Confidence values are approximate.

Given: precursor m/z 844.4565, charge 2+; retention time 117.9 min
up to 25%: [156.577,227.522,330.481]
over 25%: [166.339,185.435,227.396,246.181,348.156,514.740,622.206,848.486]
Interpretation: AEFLLEHGFVDAIVK 0.60
Measured neutral mass: 1686.898 Da
Ions assigned: y2 at 246.181; b3 at 348.156; y8 at 848.486

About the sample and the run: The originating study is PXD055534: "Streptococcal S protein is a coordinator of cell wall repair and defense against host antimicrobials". Sampled organism(s): Streptococcus pneumoniae D39. The sample: strain: D39; material: cell lysate; medium: C+Y medium; time: exponential phase (OD600 0.2); extract: GFP-Trap pull-down. The protease here was trypsin. Data acquired on Orbitrap Exploris 480.